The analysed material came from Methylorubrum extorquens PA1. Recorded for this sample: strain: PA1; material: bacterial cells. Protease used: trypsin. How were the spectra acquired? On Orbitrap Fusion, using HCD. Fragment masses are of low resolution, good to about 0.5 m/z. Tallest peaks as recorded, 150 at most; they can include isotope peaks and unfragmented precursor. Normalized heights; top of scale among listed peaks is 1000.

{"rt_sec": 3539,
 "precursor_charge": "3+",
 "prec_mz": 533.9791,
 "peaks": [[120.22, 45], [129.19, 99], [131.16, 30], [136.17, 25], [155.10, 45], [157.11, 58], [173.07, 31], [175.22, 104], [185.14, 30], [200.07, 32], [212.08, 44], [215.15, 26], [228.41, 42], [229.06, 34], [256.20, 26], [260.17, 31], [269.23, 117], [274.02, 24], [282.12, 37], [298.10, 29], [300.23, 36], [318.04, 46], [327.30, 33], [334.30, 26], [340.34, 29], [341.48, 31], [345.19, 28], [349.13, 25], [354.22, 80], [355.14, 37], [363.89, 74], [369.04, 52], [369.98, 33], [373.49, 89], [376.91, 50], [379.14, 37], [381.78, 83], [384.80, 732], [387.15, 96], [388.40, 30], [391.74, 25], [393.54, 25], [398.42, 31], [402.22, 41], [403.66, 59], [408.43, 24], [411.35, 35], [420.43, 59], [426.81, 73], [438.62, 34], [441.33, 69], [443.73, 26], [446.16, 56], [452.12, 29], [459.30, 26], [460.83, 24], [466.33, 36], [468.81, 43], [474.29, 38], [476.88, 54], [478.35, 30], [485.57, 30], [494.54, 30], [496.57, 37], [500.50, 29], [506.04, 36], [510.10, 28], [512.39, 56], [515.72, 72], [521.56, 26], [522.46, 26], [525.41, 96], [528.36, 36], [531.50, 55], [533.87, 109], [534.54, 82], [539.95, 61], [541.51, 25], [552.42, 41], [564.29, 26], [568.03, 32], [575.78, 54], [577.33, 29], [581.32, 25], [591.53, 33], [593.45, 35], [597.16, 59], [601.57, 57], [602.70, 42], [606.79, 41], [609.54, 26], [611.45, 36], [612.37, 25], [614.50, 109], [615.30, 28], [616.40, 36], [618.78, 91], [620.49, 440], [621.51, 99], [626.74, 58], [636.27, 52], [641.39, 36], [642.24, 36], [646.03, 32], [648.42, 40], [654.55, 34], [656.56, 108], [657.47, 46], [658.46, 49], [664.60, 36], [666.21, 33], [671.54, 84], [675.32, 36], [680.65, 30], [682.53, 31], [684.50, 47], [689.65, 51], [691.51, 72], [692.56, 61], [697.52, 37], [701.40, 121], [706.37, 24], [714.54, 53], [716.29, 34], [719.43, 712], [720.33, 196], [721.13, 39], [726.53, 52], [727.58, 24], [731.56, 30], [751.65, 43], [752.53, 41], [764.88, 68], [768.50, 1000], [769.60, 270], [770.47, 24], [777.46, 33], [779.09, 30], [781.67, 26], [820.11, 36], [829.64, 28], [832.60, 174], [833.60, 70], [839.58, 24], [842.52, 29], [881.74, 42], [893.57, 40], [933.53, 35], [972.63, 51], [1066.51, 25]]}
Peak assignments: 175.22: y(1), 500.50: y(4), 614.50: y(5), 671.54: y(6), 768.50: y(7), 384.80: y(7) 2+, 881.74: y(8), 620.49: b(6), 719.43: b(7), 832.60: b(8), 701.40: b(7)-H2O, 120.22: F immonium, 615.30: y(5) M+1, 621.51: b(6) M+1, 720.33: b(7) M+1, 769.60: y(7) M+1, 833.60: b(8) M+1
Proposed peptides:
- KFGSEAVIPGNIIVR - 99%
Modified residues: none | Molecular formula: C73H122N20O20 | Intensity explained: 43% | Precursor neutral mass: 1598.915 Da | Stretches of unproven order: K1-A6, I12-V14